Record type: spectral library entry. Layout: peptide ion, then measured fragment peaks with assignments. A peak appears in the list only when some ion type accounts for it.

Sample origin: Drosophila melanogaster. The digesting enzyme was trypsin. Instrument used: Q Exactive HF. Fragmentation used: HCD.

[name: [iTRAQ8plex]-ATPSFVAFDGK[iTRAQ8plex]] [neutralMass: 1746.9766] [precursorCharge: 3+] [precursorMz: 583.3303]
# m/z	relative abundance	label
305.206	0.635	cleaved tag
376.243	0.762	b_1
451.311	0.795	y_1
459.281	0.334	b_2-H2O
477.289	0.889	b_2
508.331	1.000	y_2
605.348	0.114	y_3-H2O
623.355	0.414	y_3
643.366	0.644	b_4-H2O
661.370	0.511	b_4
770.415	0.107	y_4
780.437	0.304	a_5
790.429	0.180	b_5-H2O
808.437	0.878	b_5
841.460	0.117	y_5
Assignment confidence: 99%

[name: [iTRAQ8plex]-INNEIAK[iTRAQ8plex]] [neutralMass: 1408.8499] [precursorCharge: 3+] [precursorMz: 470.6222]
# m/z	relative abundance	label
102.055	1.000	imm(E)
305.209	0.658	cleaved tag
390.299	0.119	a_1
418.293	0.851	b_1
451.315	0.971	y_1
504.342	0.062	a_2
522.352	0.946	y_2
532.335	0.557	b_2
629.345	0.055	b_3-NH3
635.430	0.238	y_3
646.376	0.466	b_3
747.429	0.051	a_4
775.421	0.455	b_4
Assignment confidence: 98%

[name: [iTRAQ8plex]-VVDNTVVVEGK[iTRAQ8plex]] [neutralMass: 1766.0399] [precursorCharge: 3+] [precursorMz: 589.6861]
# m/z	relative abundance	label
102.055	0.373	imm(E)
305.209	0.674	cleaved tag
404.277	0.662	b_1
451.314	1.000	y_1
503.342	0.422	b_2
508.335	0.689	y_2
618.373	0.585	b_3
637.377	0.436	y_3
732.412	0.417	b_4
736.440	0.251	y_4
815.449	0.304	b_5-H2O
833.462	0.491	b_5
932.528	0.221	b_6
Assignment confidence: 99%

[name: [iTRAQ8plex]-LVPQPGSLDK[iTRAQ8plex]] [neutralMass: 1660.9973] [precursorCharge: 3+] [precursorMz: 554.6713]
# m/z	relative abundance	label
101.070	0.145	imm(Q)
224.100	0.112	int(PGS-H2O)
242.110	0.172	int(PGS)
305.206	0.250	cleaved tag
390.294	0.139	a_1
418.289	1.000	b_1
451.309	0.598	y_1
470.219	0.033	int(PGSLD)
489.360	0.114	a_2
517.356	0.769	b_2
566.338	0.181	y_2
679.423	0.035	y_3
742.467	0.041	b_4
823.463	0.045	y_5
920.523	0.160	y_6
Assignment confidence: 99%

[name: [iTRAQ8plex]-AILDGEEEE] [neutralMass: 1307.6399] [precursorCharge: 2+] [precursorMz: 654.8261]
# m/z	relative abundance	label
102.054	1.000	imm(E)
130.049	0.405	y_1-H2O
148.059	0.570	y_1
259.090	0.587	y_2-H2O
277.098	0.032	y_2
302.094	0.043	int(DGE)
305.207	0.116	cleaved tag
348.248	0.034	a_1
376.243	0.927	b_1
388.132	0.035	y_3-H2O
461.331	0.060	a_2
489.327	0.448	b_2
602.408	0.139	b_3
717.427	0.168	b_4
774.456	0.054	b_5
903.487	0.137	b_6
Assignment confidence: 99%